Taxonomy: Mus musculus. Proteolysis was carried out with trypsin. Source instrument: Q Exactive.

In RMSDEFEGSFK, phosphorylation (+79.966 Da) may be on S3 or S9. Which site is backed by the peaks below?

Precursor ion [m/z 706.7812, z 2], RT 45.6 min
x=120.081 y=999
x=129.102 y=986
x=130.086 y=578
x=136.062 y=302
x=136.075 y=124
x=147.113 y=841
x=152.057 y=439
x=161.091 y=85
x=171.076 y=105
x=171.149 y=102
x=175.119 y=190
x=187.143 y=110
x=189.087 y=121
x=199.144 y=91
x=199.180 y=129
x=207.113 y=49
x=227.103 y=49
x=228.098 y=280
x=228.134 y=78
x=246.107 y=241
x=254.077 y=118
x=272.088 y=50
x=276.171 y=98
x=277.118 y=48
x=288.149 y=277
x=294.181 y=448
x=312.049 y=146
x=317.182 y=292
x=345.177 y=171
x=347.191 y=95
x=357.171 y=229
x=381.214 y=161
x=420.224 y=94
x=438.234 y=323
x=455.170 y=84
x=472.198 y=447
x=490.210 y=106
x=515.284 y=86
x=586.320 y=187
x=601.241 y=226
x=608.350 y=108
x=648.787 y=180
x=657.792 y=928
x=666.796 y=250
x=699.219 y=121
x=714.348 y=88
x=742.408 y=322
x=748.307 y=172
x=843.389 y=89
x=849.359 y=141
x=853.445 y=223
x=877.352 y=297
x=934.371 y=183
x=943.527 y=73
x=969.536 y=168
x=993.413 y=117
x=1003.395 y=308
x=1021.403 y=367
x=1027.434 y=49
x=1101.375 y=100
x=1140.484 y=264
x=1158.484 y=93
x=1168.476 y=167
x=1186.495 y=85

Assigned site S3: RMS[+79.9663]DEFEGSFK. With the modification on S3 there is a fit to y3 at 381.214, y4 at 438.234 and b5 at 699.219; with it on S9 there is not.

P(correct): 99%
Fragment annotation:
| m/z | ion |
|---|---|
| 147.113 | y1 +K |
| 294.181 | y2 +F |
| 381.214 | y3 +S |
| 438.234 | y4 +G |
| 714.348 | y6 +FE |
| 843.389 | y7 +E |
| 288.149 | b2 +RM |
| 699.219 | b5 +S[+79.9663]DE |
| 129.102 | y1-H2O |
| 130.086 | y1-NH3 |
| 276.171 | y2-H2O |
| 420.224 | y4-H2O |
| 1027.434 | y9-H3PO4 |
| 1158.484 | y10-H3PO4 |
| 357.171 | b3-H3PO4 |
| 472.198 | b4-H3PO4 |
| 601.241 | b5-H3PO4 |
| 748.307 | b6-H3PO4 |
| 877.352 | b7-H3PO4 |
| 934.371 | b8-H3PO4 |
| 1021.403 | b9-H3PO4 |
| 1101.375 | b9-H2O |
| 1168.476 | b10-H3PO4 |
| 657.792 | precursor-H3PO4++ |
| 277.118 | internal-EF |
| 120.081 | imm F |